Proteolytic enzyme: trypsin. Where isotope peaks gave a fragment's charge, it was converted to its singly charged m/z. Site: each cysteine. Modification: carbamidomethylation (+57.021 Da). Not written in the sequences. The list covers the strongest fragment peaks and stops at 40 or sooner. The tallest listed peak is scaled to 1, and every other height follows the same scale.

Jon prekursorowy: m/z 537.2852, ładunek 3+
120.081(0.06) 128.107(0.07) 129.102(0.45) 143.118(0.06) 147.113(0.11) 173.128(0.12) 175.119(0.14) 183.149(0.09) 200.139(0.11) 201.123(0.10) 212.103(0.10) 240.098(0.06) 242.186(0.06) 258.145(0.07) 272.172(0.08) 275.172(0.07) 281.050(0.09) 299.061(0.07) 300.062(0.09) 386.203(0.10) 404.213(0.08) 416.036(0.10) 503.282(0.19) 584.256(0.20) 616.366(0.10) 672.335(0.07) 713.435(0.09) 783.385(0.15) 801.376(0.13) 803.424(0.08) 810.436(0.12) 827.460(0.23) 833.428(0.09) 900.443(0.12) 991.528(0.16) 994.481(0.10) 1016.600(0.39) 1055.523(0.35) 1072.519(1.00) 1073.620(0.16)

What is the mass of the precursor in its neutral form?
In daltons, 1608.834, from (m/z − 1.00728) × 3.

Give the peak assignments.
147.113 y(1)
275.172 y(2)
404.213 y(3)
503.282 y(4)
616.366 y(5)
827.460 y(7)
200.139 b(2)
783.385 b(7)
994.481 b(9)
129.102 y(1)-H2O
258.145 y(2)-NH3
386.203 y(3)-H2O
810.436 y(7)-NH3
584.256 internal PLEED

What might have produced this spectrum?
AKPLEEDPNLVEQK (very high, 99%)

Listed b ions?
b2, b7 and b9.

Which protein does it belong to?
LOW QUALITY PROTEIN: uncharacterized protein LOC104234942 (LOC104234942, A0A1U7XIW6, Nicotiana sylvestris), residues 338 to 351 (other genes whose proteins hold it: 2).

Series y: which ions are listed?
y1, y2, y3, y4, y5 and y7.

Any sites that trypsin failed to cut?
The peptide contains none.